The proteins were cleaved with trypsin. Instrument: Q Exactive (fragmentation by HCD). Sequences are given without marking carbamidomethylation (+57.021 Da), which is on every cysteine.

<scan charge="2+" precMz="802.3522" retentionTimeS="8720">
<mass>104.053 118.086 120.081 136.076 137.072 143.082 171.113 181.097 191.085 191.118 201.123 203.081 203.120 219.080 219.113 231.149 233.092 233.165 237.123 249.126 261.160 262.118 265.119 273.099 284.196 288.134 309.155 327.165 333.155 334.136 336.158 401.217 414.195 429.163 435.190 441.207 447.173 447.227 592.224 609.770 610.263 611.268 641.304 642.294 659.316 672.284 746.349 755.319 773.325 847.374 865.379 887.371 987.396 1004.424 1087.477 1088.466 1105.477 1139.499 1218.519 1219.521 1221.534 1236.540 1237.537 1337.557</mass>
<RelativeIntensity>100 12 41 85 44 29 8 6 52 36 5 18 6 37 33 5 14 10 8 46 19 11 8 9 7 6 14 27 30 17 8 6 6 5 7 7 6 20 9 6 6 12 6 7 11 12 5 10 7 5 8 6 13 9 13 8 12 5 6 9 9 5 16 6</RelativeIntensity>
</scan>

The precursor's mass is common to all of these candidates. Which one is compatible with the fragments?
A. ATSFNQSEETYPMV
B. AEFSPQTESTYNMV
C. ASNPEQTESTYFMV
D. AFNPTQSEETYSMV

Option D: AFNPTQSEETYSMV. Matched b and y ions by option: 3 for A, 3 for B, 3 for C and 9 for D.

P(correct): 99%
Identified fragments: imm M 104.053; y1+ 118.086; imm F 120.081; imm Y 136.076; internal-SM-CO 191.085; a2+ 191.118; internal-SM 219.080; b2+ 219.113; internal-TY-CO 237.123; y2+ 249.126; internal-FN 262.118; internal-TY 265.119; internal-PTQ-H2O 309.155; internal-PTQ 327.165; b3+ 333.155; y3+ 336.158; internal-PTQS 414.195; internal-NPTQ 441.207; internal-SEET 447.173; b6-H2O+ 641.304; b6-NH3+ 642.294; b6+ 659.316; internal-PTQSEE 672.284; b7+ 746.349; b9-NH3+ 987.396; b9+ 1004.424; b10-H2O+ 1087.477; b10-NH3+ 1088.466; b10+ 1105.477; b12-H2O+ 1337.557